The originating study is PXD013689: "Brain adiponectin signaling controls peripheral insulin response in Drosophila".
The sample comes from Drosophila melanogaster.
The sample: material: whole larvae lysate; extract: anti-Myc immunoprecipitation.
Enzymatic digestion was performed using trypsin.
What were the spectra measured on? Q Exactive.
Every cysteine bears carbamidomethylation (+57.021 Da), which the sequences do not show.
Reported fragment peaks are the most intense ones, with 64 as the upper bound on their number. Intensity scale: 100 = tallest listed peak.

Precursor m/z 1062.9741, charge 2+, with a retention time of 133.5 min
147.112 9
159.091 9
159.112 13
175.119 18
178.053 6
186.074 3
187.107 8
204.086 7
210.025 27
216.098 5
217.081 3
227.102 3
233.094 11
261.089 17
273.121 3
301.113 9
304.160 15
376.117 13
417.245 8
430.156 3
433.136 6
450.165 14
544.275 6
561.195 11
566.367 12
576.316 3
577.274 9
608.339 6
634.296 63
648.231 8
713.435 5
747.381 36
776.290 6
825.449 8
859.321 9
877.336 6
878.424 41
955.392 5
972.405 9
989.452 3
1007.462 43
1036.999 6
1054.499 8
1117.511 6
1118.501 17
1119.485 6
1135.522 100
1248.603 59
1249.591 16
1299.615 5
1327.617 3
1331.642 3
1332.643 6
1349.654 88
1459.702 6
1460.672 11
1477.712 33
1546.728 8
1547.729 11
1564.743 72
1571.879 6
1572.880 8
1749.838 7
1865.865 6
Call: MEN(deam)GQSQTIQEMLGCIER
ID confidence: very high
Elemental formula: C84H141N25O33S3 | Monoisotopic mass: 2123.9286 Da | Precursor mass error: +2.4 ppm | Explained intensity: 79% | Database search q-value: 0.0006 | Protein: Eukaryotic translation initiation factor 3 subunit K (eIF3k, Q9W2D9) | Residues: 7-24 | Protein's organism: Drosophila melanogaster | Residues the ladder does not order: M1-E2
Marked peaks:
mz,ion
1135.522,y9
1349.654,y11
1564.743,y13
634.296,y5
1248.603,y10
1007.462,y8
878.424,y7
747.381,y6
1477.712,y12
175.119,y1
261.089,b2
1118.501,y9-NH3
304.160,y2
376.117,b3
561.195,b5
1547.729,y13-NH3
233.094,a2
1460.672,y12-NH3
859.321,b8-H2O
301.113,internal N(deam)GQ
577.274,y4
972.405,b9-H2O
1546.728,y13-H2O
648.231,b6
417.245,y3
1749.838,y15
877.336,b8
776.290,b7
1117.511,y9-H2O
1332.643,y11-NH3
433.136,b4
1459.702,y12-H2O
216.098,internal QS
430.156,internal EN(deam)GQ
1331.642,y11-H2O
989.452,y8-H2O
273.121,internal GQS